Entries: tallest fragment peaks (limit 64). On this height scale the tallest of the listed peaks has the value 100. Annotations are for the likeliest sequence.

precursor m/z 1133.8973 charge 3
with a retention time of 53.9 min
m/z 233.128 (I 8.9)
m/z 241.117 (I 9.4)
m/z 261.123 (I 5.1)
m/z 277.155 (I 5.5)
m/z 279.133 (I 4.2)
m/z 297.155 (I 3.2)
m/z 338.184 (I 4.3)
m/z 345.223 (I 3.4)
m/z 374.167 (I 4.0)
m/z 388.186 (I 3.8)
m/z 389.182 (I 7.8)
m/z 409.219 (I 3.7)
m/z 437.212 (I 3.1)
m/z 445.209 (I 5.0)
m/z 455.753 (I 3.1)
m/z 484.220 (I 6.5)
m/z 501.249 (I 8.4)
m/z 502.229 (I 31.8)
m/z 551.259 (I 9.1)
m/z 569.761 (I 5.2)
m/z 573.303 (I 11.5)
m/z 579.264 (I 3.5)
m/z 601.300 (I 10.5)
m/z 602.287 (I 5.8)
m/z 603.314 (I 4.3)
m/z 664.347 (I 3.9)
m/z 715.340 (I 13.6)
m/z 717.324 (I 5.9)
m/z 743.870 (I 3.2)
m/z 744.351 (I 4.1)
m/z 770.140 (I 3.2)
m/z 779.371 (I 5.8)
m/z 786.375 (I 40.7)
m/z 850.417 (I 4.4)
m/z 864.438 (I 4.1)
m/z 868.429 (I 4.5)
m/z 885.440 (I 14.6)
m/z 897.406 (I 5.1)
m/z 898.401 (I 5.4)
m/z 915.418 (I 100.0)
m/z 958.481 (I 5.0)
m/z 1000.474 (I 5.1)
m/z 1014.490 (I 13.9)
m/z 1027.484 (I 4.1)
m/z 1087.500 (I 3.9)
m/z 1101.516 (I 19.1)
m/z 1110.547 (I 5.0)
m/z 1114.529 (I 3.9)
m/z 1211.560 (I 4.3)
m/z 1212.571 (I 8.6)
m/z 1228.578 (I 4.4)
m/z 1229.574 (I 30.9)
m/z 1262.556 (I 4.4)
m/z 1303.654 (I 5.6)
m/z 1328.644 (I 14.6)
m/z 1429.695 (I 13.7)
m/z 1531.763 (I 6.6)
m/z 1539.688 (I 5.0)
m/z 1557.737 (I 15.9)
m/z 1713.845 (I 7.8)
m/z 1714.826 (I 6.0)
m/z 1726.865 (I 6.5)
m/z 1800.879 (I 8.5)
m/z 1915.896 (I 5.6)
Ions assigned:
m/z 338.184: y2
m/z 501.249: y3
m/z 717.324: y5
m/z 915.418: y7
m/z 1014.490: y8
m/z 1101.516: y9
m/z 551.259: y9++
m/z 1229.574: y10
m/z 1328.644: y11
m/z 1429.695: y12
m/z 1557.737: y13
m/z 779.371: y13++
m/z 1713.845: y15
m/z 1800.879: y16
m/z 241.117: b2
m/z 388.186: b3
m/z 445.209: b4
m/z 502.229: b5
m/z 601.300: b6
m/z 715.340: b7
m/z 786.375: b8
m/z 885.440: b9
m/z 1000.474: b10
m/z 1087.500: b11
m/z 897.406: y7-H2O
m/z 898.401: y7-NH3
m/z 1211.560: y10-H2O
m/z 1212.571: y10-NH3
m/z 484.220: b5-H2O
m/z 868.429: b9-NH3
m/z 573.303: a6
m/z 374.167: int SSAQ
Ranking: {"(+26.02)-VDFGGVNAVDSSAQLLSGVQTVQSVPTSEYYR": "90%"}
Modifications: an acetaldehyde adduct on the N-terminus
Precursor mass error: +2.1 ppm
Backbone bonds with an ion: 22 of 31
Measured neutral mass: 3398.670 Da

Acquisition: Sample organism: Drosophila melanogaster. Sample conditions: material: larval hemolymph; genotype: fat body Mgat2-V5-TurboID (Golgi-targeted); treatment: wing disc ablation. The protease here was trypsin. Instrument = Q Exactive; fragmentation = HCD.